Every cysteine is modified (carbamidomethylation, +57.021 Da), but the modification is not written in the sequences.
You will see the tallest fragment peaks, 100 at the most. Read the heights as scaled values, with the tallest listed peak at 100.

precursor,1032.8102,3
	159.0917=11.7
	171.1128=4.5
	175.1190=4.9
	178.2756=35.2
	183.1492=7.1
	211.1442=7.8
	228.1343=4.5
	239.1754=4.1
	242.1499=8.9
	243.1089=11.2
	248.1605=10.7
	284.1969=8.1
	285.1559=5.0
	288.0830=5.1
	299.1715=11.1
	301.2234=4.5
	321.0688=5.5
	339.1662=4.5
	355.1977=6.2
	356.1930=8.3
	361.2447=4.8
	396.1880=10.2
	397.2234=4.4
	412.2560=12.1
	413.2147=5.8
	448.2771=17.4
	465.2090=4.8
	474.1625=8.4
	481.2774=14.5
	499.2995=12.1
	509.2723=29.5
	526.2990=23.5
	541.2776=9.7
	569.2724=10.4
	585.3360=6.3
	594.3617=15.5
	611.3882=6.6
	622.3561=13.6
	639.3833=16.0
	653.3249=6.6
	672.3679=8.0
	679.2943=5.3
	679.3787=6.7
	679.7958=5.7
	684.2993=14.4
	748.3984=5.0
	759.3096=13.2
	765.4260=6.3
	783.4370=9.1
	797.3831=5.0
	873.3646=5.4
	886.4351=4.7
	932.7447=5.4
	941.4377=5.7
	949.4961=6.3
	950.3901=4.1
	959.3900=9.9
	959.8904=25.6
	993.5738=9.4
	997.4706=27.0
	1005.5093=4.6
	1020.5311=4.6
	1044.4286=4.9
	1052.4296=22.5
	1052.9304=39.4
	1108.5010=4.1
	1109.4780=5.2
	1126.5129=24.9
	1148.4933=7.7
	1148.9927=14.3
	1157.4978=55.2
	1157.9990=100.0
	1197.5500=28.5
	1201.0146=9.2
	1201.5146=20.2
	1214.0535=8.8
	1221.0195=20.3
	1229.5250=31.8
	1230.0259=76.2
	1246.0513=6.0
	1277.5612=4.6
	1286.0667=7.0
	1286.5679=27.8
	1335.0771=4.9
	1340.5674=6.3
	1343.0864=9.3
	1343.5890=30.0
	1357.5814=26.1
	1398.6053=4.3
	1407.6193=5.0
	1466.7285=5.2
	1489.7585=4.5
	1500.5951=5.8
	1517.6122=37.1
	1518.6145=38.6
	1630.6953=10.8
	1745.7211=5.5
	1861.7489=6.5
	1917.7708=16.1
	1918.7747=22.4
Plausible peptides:
1) IGIQNLGSPLWGDDICCAEN[-17.0265]GGNSHSLTK: 35%
2) IGIQNLGSPLWGDDICCAENGGN[-17.0265]SHSLTK: 35%
Same sequence; the site is what is uncertain.
Observed mass: 3095.409 Da
Fragment annotation for the leading candidate: y2 248.16 | y3 361.24 | y4 448.28 | y5 585.34 | y6 672.37 | y10 997.47 | y11 1126.51 | y12 1197.55 | y13 1357.58 | y13^2+ 679.29 | y14 1517.61 | y14^2+ 759.31 | y15 1630.70 | y16 1745.72 | y16^2+ 873.36 | y18 1917.77 | y18^2+ 959.39 | y19^2+ 1052.43 | y21^2+ 1157.50 | y22^2+ 1201.01 | y23^2+ 1229.53 | y24^2+ 1286.07 | y25^2+ 1343.09 | b2 171.11 | b3 284.20 | b4 412.26 | b5 526.30 | b6 639.38 | b8 783.44 | b10 993.57 | b14 1466.73 | y8-H2O^2+ 413.21 | y11-H2O 1108.50 | y11-NH3 1109.48 | y14-NH3 1500.60 | y18-H2O^2+ 950.39 | y21-H2O^2+ 1148.49 | y21-NH3^2+ 1148.99 | y23-NH3^2+ 1221.02 | y24-NH3^2+ 1277.56 | y26-NH3^2+ 1398.61 | b5-NH3 509.27 | b6-NH3 622.36 | b7-NH3 679.38 | b8-H2O 765.43 | a6 611.39 | PL-CO internal 183.15 | PL internal 211.14 | NL internal 228.13 | IQ internal 242.15 | QN internal 243.11 | NLG internal 285.16 | GDD internal 288.08 | GIQ internal 299.17 | CC internal 321.07 | LGSP internal 355.20 | IQN internal 356.19 | PLW internal 397.22 | WGDD internal 474.16 | PLWGD internal 569.27 | PLWGDD internal 684.30 | imm W 159.09 | y13^2+ 13C 679.80 | y19^2+ 13C 1052.93 | y21^2+ 13C 1158.00 | y22^2+ 13C 1201.51 | y23^2+ 13C 1230.03 | y14 13C 1518.61 | y18 13C 1918.77

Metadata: The digestion used trypsin. Which instrument? Orbitrap Fusion Lumos.